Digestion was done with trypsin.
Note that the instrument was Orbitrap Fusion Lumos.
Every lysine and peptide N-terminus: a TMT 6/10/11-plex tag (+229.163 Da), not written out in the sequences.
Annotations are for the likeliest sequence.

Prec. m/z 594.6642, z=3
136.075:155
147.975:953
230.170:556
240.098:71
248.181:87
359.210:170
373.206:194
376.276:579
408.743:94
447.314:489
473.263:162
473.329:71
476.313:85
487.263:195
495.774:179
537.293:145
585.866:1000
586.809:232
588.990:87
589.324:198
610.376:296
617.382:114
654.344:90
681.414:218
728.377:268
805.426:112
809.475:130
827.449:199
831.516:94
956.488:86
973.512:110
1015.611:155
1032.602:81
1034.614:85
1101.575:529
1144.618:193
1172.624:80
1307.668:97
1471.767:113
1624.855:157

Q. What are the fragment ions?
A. 376.276 = y1+ | 447.314 = y2+ | 610.376 = y3+ | 681.414 = y4+ | 809.475 = y5+ | 359.210 = b1+ | 373.206 = b4++ | 973.512 = b6+ | 487.263 = b6++ | 1101.575 = b7+ | 586.809 = b8++ | 728.377 = b4-NH3+ | 827.449 = b5-NH3+ | 956.488 = b6-NH3+ | 588.990 = precursor-NH3+++ | 136.075 = imm. Y | 230.170 = cleaved tag

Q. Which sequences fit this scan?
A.
1) ERTEVEQAYAK (almost certain, 99%)

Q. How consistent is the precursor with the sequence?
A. Calculated m/z 594.6648 implies an error of -1.0 ppm.

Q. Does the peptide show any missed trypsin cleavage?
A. Number missed: 1, directly after R2.

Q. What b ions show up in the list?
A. b1, b4, b6, b7 and b8.